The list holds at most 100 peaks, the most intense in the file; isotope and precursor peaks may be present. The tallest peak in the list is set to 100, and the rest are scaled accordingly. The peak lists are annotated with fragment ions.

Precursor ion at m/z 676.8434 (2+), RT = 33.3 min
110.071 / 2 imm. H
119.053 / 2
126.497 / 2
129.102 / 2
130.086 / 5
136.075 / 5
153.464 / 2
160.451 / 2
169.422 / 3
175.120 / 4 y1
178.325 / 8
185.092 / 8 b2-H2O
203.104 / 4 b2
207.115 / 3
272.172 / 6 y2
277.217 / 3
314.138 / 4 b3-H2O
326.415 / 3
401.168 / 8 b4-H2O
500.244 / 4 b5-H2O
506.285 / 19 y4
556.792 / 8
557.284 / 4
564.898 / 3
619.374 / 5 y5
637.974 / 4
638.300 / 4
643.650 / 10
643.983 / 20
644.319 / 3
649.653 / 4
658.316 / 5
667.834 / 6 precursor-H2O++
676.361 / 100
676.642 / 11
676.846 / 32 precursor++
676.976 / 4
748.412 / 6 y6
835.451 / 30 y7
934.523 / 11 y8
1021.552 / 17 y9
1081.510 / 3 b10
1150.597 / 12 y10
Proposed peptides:
#1 TTESVSELPHPR	0.99
Chemical formula: C57H93N17O21
Explained intensity: 45%
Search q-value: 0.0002
Precursor neutral mass: 1351.672 Da

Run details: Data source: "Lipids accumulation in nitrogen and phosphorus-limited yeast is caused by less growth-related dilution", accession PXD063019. The study covers Yarrowia lipolytica and Rhodotorula toruloides. Experimental condition: strain: IFO0880; material: cells; method: label-free data-dependent acquisition, Orbitrap Fusion Lumos. Peptides were generated by digestion with trypsin. Frag. method: HCD.